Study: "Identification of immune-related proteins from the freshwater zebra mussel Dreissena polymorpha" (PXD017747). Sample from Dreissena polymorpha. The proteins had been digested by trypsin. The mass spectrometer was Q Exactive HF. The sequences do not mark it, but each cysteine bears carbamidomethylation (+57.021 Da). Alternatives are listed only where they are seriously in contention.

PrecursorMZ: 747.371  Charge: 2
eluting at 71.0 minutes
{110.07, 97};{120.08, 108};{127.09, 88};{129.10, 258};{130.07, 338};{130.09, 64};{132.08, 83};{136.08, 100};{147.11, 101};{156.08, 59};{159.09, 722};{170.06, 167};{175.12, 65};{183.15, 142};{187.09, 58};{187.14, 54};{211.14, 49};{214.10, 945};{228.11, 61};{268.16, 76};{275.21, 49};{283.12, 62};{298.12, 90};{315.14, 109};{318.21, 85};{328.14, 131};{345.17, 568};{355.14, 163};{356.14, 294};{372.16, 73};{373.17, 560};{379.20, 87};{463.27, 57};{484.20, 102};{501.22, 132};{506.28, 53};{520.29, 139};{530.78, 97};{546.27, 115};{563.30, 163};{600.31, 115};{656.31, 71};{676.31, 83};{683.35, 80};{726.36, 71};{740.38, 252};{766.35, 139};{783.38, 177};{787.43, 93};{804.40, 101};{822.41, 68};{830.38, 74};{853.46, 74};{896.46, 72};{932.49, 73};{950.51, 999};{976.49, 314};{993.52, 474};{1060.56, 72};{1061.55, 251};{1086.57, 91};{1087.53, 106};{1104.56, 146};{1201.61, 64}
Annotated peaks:
147.11  y1
318.21  y2
506.28  y4
563.30  y5
726.36  y6
783.38  y7
896.46  y8
993.52  y9
373.17  b2
501.22  b3
129.10  y1-H2O
130.09  y1-NH3
546.27  y5-NH3
766.35  y7-NH3
976.49  y9-NH3
1104.56  y10-NH3
484.20  b3-NH3
345.17  a2
268.16  internal PLG
136.08  imm(Y)
159.09  imm(W)
Candidate peptides:
* WWQPLGYGGMK[+43.0058]K, 85%
* anything else, 15%
Modifications: carbamylation on K11; Calculated monoisotopic mass: 1492.7285 Da; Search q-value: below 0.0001; Protein match: Reelin (DPMN_131701, A0A9D4FR46); Protein positions: 375-386; Residues the ladder does not order: G9-M10